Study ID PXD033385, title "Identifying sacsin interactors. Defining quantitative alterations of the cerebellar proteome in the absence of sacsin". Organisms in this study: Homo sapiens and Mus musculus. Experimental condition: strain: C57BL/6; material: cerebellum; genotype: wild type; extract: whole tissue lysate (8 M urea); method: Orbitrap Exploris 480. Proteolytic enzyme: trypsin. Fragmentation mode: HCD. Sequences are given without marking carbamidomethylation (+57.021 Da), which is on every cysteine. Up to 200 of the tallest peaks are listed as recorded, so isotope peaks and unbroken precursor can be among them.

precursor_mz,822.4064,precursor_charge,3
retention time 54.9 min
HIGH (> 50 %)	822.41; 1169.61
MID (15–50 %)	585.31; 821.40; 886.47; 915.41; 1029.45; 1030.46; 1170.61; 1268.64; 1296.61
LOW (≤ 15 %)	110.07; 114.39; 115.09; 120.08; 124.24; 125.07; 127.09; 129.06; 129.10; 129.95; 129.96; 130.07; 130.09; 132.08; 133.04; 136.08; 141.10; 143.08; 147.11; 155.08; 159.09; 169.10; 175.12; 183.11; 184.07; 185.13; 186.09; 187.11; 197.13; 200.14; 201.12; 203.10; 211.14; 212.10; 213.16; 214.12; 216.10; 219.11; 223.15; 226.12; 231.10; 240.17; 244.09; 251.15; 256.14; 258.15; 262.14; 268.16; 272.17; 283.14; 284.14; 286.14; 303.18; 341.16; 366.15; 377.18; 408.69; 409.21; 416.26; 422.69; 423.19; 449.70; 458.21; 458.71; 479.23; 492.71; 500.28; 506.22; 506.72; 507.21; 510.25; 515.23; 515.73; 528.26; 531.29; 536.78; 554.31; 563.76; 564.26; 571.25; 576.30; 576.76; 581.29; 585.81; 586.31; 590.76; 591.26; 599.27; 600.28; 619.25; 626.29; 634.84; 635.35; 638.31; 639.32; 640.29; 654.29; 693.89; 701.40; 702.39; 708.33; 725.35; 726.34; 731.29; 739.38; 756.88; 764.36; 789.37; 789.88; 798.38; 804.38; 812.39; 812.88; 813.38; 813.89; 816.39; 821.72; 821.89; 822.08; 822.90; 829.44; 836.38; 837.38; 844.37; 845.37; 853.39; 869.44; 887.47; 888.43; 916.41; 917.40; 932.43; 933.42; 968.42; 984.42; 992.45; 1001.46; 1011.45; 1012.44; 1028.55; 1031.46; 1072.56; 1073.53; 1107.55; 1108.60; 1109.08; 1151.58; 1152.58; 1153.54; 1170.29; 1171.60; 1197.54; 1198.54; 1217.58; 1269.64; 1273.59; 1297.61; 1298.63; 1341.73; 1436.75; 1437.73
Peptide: RGNAGDCLANPAVPWGQGIDIQR (prob. 99%)
Modified residues: only the fixed ones; Elemental formula: C104H165N35O33S; Calculated monoisotopic mass: 2464.2030 Da; Precursor error: -2.3 ppm; Intensity explained: 68%; Bonds covered: 15 of 22; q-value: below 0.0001; Order not shown by the fragments: R1-D6, G16-Q17, G18-I19
Ions assigned: 129.06 internal-AG, 133.04 immonium C(cam), 141.10 internal-PA-CO, 159.09 immonium W, 169.10 internal-PA, 175.12 y1, 186.09 internal-NA, 197.13 internal-VP, 212.10 internal-NP, 244.09 internal-AGD, 256.14 internal-PW-CO, 268.16 internal-PAV, 283.14 internal-ANP, 284.14 internal-PW, 303.18 y2, 366.15 b7++, 416.26 y3, 422.69 b8++, 423.19 b8++ M+1, 449.70 b9-NH3++, 458.21 b9++, 458.71 b9++ M+1, 506.22 b10-H2O++, 506.72 b10-NH3++, 515.23 b10++, 515.73 b10++ M+1, 528.26 y9-NH3++, 531.29 y4, 536.78 y9++, 563.76 b11++, 564.26 b11++ M+1, 571.25 b6, 576.30 y10-H2O++, 585.31 y10++, 585.81 y10++ M+1, 586.31 y10++ M+2, 590.76 b12-NH3++, 591.26 b12-NH3++ M+1, 599.27 b12++, 634.84 y11++, 640.29 b13-NH3++, 701.40 y6, 731.29 b7, 822.41 precursor+++, 844.37 b8, 845.37 b8 M+1, 869.44 y8-NH3, 886.47 y8, 887.47 y8 M+1, 915.41 b9, 916.41 b9 M+1, 1001.46 a10, 1011.45 b10-H2O, 1029.45 b10, 1030.46 b10 M+1, 1031.46 b10 M+2, 1072.56 y9, 1152.58 y10-NH3, 1169.61 y10, 1170.61 y10 M+1, 1171.60 y10 M+2, 1197.54 b12, 1198.54 b12 M+1, 1296.61 b13, 1297.61 b13 M+1, 1436.75 y13